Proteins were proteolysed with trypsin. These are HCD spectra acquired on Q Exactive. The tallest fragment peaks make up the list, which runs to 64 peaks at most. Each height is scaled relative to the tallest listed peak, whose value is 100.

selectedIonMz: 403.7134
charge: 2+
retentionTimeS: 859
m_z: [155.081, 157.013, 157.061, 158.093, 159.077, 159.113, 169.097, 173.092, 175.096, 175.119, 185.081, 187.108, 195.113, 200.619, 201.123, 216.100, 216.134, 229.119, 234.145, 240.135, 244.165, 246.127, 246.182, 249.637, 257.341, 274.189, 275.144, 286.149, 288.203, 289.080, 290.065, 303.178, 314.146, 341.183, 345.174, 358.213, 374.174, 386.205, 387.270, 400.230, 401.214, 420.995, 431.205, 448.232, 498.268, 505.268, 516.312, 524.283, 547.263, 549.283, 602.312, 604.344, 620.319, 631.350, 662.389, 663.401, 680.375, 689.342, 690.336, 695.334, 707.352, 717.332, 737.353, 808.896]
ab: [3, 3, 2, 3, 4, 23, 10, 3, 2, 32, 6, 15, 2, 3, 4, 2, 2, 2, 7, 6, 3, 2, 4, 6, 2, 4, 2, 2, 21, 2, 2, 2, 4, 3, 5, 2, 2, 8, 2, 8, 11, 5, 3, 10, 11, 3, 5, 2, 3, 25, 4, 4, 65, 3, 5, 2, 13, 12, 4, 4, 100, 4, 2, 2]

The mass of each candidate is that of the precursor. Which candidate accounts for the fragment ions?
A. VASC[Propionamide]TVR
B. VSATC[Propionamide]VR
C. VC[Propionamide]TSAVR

Candidate B: VSATC[Propionamide]VR. Matches (b and y ions) = 5 for A, 8 for B and 3 for C.

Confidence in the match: 0.90
Ion assignments: y6 707.35 | y5 620.32 | y1 175.12 | y4 549.28 | a2 159.11 | b2 187.11 | y6-H2O 689.34 | b2-H2O 169.10 | y3 448.23 | b3-H2O 240.14 | y6-H2O^2 345.17 | y5-H2O 602.31 | y2 274.19 | SA internal 159.08 | AT internal 173.09 | y1-NH3 158.09 | AT-H2O internal 155.08 | y3-NH3 431.21 | b4-H2O 341.18 | y4^2 275.14